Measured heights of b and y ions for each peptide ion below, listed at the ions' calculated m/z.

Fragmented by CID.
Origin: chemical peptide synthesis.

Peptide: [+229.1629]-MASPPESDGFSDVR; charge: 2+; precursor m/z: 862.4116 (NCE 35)
274.187 51 y2
361.211 23 b1
432.248 28 b2
476.246 2 y4
519.280 57 b3
554.749 2 y10++
603.275 3 y11++
616.333 2 b4
680.336 100 y6
682.310 9 y13++
795.363 3 y7
842.428 19 b6
882.395 18 y8
929.460 2 b7
1011.438 2 y9
1044.487 77 b8
1101.508 3 b9
1108.491 9 y10
1205.543 49 y11
1248.577 5 b10
1292.575 17 y12
1363.612 13 y13
1450.636 64 b12
1549.704 5 b13

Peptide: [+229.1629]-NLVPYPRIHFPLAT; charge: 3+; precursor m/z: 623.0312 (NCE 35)
401.239 6 y4
457.297 3 b2
535.321 2 b7++
548.308 4 y5
556.366 6 b3
591.863 3 b8++
607.838 2 y10++
656.364 2 y11++
660.393 21 b9++
733.927 100 b10++
816.482 1 b5
838.996 14 b12++
874.514 10 b13++

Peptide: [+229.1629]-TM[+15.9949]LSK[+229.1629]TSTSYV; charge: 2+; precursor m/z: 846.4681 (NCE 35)
281.150 1 y2
331.218 14 b1
469.229 2 y4
478.253 6 b2
518.317 11 b5++
551.303 2 y8++
556.261 2 y5
568.841 11 b6++
591.337 10 b3
607.845 3 y9++
612.357 21 b7++
657.309 3 y6
662.881 44 b8++
678.369 8 b4
681.363 5 y10++
706.397 75 b9++
787.929 100 b10++
1014.567 12 y7
1035.627 5 b5
1101.599 23 y8
1136.675 3 b6
1214.683 16 y9
1223.707 2 b7
1361.718 9 y10

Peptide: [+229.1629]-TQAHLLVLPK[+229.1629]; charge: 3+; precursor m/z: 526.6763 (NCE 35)
237.168 2 y2++
334.190 10 b4++
376.276 3 y1
390.732 23 b5++
447.274 45 b6++
473.328 62 y2
496.808 100 b7++
553.350 40 b8++
586.413 15 y3
667.372 3 b4
685.481 11 y4
798.565 5 y5

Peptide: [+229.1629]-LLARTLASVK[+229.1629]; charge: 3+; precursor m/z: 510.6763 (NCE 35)
342.242 57 b4++
343.254 25 b1
376.276 82 y1
392.766 18 b5++
449.308 11 b6++
456.338 21 b2
475.344 46 y2
484.826 21 b7++
502.327 7 y7++
527.375 21 b3
528.342 29 b8++
537.845 18 y8++
562.376 100 y3
577.877 25 b9++
594.387 71 y9++
633.413 75 y4
746.497 21 y5
847.545 29 y6
968.645 4 b7
1055.677 4 b8